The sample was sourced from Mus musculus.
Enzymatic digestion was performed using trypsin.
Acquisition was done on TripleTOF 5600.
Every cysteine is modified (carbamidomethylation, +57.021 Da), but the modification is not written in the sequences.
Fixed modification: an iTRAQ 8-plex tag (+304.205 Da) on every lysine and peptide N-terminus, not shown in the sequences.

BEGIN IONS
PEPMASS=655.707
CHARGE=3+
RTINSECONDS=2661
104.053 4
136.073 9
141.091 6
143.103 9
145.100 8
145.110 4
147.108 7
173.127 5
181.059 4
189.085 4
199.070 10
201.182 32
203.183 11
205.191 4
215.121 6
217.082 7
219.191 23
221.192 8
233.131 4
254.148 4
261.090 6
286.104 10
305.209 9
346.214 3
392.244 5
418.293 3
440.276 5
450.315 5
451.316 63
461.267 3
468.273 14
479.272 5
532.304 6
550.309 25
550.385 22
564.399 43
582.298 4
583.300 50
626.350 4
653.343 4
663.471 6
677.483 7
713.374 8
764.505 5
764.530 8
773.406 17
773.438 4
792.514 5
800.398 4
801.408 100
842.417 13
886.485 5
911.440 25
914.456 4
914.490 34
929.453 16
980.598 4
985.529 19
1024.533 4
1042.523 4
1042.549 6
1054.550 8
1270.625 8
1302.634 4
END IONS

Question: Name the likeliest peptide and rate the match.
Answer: YDAFLASESLIK 99%

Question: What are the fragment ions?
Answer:
m/z 451.32: y(1) +K
m/z 564.40: y(2) +I
m/z 677.48: y(3) +L
m/z 980.60: y(6) +SES
m/z 468.27: b(1) +Y
m/z 583.30: b(2) +D
m/z 801.41: b(4) +AF
m/z 914.49: b(5) +L
m/z 985.53: b(6) +A
m/z 1054.55: b(7)-H2O
m/z 1270.63: b(9)-H2O
m/z 440.28: a(1)
m/z 626.35: a(3)
m/z 773.41: a(4)
m/z 189.09: int(SE-CO)
m/z 199.07: int(SE-H2O)
m/z 217.08: int(SE)
m/z 136.07: imm(Y)
m/z 305.21: intact tag

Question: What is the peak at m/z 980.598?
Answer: The peak at m/z 980.598 comes from y(6), that is, the last 6 residues (SESLIK), charge 1+.

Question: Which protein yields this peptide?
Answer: Large ribosomal subunit protein uL1 (Rpl10a, P53026), residues 107 to 118.

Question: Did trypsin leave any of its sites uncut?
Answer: None.

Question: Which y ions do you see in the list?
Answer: y1, y2, y3 and y6.